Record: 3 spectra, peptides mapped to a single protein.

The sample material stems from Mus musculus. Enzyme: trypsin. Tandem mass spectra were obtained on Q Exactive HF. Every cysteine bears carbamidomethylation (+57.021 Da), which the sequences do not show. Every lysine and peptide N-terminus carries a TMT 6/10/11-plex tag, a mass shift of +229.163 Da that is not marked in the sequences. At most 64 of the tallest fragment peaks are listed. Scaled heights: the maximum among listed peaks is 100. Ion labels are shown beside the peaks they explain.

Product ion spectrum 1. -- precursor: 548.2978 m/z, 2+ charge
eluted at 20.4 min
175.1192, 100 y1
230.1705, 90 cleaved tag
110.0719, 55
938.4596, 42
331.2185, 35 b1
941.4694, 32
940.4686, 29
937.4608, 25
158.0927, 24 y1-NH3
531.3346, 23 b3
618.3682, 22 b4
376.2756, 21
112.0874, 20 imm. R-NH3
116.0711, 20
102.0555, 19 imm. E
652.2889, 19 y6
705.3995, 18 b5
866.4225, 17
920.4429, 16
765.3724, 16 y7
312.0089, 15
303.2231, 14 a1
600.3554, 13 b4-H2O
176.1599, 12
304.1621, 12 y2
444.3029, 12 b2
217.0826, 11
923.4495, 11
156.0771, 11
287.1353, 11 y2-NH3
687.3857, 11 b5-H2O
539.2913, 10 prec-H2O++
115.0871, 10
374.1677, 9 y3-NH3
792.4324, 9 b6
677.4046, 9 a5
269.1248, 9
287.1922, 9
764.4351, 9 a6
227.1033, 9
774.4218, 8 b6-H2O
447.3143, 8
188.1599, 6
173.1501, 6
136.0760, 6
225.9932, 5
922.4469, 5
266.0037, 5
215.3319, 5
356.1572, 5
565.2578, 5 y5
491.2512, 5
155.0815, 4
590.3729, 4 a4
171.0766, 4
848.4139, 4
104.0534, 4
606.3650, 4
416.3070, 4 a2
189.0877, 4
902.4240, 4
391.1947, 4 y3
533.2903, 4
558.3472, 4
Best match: TISSSSER [99%]

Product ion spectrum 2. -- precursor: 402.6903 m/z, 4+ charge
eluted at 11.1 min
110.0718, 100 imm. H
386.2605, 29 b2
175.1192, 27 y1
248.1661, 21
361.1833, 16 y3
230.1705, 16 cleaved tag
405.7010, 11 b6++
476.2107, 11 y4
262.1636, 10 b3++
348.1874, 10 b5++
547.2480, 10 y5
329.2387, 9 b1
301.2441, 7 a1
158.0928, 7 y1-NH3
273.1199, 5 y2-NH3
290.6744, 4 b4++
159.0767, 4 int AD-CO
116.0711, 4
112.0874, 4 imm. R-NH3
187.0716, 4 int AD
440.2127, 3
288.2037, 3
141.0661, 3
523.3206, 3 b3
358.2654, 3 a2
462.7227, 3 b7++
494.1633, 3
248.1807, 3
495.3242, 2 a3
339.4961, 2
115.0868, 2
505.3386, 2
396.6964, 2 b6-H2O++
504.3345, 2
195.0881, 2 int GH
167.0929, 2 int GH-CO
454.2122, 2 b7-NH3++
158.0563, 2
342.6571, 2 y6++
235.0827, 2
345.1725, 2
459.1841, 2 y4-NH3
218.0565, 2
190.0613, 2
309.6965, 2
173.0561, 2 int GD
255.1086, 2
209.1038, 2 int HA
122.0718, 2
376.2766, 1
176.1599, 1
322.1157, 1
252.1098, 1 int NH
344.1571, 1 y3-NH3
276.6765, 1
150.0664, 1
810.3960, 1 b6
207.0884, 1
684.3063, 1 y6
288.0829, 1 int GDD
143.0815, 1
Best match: VGHGDDNHADADR [99%]

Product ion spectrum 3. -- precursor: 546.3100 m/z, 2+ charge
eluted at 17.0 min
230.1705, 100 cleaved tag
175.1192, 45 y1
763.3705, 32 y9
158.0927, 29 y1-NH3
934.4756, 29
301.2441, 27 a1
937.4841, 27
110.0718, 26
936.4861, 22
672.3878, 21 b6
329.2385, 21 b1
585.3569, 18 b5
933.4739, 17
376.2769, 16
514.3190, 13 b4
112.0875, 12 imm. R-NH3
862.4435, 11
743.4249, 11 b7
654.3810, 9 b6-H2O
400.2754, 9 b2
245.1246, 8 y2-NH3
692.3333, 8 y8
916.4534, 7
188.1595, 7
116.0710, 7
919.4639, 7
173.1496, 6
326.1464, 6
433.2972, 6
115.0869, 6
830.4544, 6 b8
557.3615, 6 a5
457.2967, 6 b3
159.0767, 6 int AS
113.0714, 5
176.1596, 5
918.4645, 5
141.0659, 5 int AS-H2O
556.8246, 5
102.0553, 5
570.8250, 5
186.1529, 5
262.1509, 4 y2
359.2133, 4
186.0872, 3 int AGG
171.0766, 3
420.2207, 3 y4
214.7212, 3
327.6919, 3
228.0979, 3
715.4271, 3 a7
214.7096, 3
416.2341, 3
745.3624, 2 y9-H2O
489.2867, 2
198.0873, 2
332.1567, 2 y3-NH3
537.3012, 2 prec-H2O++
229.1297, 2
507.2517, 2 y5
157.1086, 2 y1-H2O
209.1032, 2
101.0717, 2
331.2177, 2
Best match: VAGGASASSR [90%]

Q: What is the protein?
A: Phosphatidylinositol-3-phosphate phosphatase MTMR1 (Mtmr1, Q9Z2C4).

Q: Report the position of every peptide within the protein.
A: VAGGASASSR (35-44), VGHGDDNHADADR (489-501), TISSSSER (647-654).

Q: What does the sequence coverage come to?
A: 31 of 669 residues, which is 5%.